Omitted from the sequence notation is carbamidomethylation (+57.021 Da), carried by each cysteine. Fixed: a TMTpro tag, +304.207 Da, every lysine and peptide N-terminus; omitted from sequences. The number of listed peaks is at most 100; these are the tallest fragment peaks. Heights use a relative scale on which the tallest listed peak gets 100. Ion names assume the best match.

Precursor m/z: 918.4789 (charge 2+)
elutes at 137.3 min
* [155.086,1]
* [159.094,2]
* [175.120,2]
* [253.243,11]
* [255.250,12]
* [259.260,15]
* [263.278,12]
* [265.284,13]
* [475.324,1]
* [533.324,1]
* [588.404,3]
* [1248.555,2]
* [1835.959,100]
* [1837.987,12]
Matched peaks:
mz,ion
175.120,y(1)
1248.555,y(9)
475.324,b(2)
588.404,b(3)
159.094,imm W
Ranked matches:
- VALPWQEEMCLR: 85%
Formula: C75[13C]7H131N19[15N]2O22S2
Calculated monoisotopic mass: 1834.9395 Da
Explained intensity: 5%
Bond coverage: 3 of 11
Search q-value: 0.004
Protein match: Fatty-acid amide hydrolase 1 (Faah, G3GYM8)
Protein's organism: Cricetulus griseus

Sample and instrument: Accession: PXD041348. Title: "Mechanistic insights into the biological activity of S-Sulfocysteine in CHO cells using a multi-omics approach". This one is from Cricetulus griseus. Conditions of this sample: run type: fraction series; strain: CHO-K1 GS; material: cells; extract: tryptic peptides, high pH reversed-phase fraction; fraction: fraction 3. Digest: trypsin. Run on timsTOF Pro.